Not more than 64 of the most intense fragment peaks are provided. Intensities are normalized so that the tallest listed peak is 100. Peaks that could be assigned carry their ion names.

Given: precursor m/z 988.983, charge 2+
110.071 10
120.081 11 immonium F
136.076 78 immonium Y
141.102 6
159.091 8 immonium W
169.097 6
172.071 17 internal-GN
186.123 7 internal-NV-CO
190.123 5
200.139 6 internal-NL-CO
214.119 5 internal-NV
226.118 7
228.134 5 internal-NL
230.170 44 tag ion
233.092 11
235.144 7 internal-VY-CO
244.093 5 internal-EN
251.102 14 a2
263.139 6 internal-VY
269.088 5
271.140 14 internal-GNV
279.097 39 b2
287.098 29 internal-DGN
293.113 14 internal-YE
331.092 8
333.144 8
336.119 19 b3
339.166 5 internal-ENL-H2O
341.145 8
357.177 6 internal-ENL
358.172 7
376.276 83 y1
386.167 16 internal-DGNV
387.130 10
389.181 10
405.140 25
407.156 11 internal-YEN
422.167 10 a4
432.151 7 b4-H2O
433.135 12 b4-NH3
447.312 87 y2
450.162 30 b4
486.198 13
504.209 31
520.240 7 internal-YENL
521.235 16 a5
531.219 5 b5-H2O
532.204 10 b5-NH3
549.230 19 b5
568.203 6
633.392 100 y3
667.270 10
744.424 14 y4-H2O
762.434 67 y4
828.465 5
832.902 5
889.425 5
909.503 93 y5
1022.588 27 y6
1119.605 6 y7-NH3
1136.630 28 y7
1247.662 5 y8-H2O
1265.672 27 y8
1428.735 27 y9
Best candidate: YDGNVYENLFEWAK(+229.16)
Probability correct: 0.99
Modifications: a TMT 6/10/11-plex tag on K14
Elemental formula: C90[13C]4H130N19[15N]O27
Theoretical neutral mass: 1975.9519 Da
Explained intensity: 84%
Precursor neutral mass: 1975.951 Da
Residues the ladder does not order: Y1-D2

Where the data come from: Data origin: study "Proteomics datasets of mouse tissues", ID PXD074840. The biological material was derived from Mus musculus. The sample: strain: C57BL/6N; sex: male and female mixed in TMT set. Cleavage enzyme: trypsin. Fragmentation: HCD; instrument: Orbitrap Exploris 240.